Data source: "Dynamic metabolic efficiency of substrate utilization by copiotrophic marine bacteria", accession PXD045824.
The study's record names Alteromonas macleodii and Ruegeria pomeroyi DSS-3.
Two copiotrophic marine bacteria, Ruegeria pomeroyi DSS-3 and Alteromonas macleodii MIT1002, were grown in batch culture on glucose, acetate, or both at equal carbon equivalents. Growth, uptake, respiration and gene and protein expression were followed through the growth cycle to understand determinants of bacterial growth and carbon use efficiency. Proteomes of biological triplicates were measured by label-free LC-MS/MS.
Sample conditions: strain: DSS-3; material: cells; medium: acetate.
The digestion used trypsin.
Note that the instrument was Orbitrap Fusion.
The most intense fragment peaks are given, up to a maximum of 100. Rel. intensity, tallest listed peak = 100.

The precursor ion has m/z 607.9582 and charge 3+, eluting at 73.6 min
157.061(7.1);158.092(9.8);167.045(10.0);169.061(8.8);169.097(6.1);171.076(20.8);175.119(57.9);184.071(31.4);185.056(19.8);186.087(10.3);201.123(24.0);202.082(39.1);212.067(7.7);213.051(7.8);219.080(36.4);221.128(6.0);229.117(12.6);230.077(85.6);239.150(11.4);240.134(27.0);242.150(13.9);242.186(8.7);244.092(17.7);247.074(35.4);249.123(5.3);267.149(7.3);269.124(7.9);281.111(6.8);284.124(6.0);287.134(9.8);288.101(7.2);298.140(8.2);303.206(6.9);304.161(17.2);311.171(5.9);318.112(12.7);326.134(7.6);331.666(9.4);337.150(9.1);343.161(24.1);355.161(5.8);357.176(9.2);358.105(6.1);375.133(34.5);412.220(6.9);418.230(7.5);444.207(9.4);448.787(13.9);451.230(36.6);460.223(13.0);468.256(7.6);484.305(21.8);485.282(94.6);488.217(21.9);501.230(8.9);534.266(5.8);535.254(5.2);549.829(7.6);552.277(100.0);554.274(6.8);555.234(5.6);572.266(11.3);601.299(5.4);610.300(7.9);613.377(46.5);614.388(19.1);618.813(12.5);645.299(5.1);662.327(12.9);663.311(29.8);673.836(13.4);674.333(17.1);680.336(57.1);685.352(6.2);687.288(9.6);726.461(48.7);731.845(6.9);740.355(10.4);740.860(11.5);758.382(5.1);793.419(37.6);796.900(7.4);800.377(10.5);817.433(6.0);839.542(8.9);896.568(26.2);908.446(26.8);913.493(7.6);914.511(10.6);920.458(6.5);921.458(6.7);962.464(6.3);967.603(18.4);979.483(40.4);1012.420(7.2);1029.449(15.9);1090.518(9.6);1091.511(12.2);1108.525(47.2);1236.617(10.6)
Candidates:
1. NDIDQKEADLQTFER	firm
Modifications: none
Theoretical neutral mass: 1820.8541 Da
Explained intensity: 52%
Bond coverage: 12 of 14
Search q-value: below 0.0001
Source protein: DUF2326 domain-containing protein (SPO1235, Q5LU23)
Residues: 203-217
Peak annotations: 552.277 (y4), 230.077 (b2), 175.119 (y1), 680.336 (y5), 1108.525 (y9), 979.483 (y8), 202.082 (a2), 793.419 (y6), 451.230 (y3), 663.311 (y5-17), 908.446 (y7), 343.161 (b3), 201.123 (internal DI-28), 244.092 (internal DQ), 304.161 (y2), 674.333 (y11-17^2), 1029.449 (b9), 242.150 (internal LQ), 673.836 (y11-18^2), 662.327 (y5-18), 229.117 (internal DI), 618.813 (y10^2), 740.860 (y12^2 13C), 1236.617 (y10), 740.355 (y12^2), 287.134 (y2-17), 158.092 (y1-17), 1090.518 (y9-18), 331.666 (y5-18^2), 444.207 (internal KEAD), 357.176 (internal IDQ), 501.230 (internal DQKE), 610.300 (y10-17^2), 213.051 (b2-17), 212.067 (b2-18), 326.134 (b3-17), 796.900 (y13^2), 1012.420 (b9-17), 731.845 (y12-17^2), 962.464 (y8-17), 221.128 (internal TF-28), 534.266 (y4-18), 249.123 (internal TF), 535.254 (y4-17)
Probably mixed in: DMAGLLKPAAAR (2+), giving 247.074 (b2), 318.112 (b3), 375.133 (b4), 485.282 (y5), 488.217 (b5), 601.299 (b6), 613.377 (y6), 726.461 (y7), 839.542 (y8), 896.568 (y9), 967.603 (y10)